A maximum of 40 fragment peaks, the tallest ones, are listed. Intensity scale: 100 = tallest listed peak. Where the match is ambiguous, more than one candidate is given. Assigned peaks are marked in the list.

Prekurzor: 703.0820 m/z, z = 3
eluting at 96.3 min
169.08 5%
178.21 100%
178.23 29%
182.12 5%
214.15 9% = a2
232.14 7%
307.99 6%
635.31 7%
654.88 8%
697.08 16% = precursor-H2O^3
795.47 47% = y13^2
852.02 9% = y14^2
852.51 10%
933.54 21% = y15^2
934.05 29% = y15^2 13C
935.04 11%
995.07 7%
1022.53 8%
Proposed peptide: QLYLPMLFKVRLLMVSR [60%]; or none of these [40%]
Measured neutral mass: 2106.224 Da

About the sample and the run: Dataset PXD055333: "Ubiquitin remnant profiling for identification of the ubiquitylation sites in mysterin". Sample species: Homo sapiens. Sample conditions: strain: HEK293T; material: cells; genotype: mysterin RING finger and RZ finger mutant (H4014N/H4509A) overexpression; extract: K-ε-GG ubiquitin remnant peptide enrichment. The enzyme used for digestion was trypsin. Acquisition details: instrument Orbitrap Fusion Lumos, fragmentation HCD.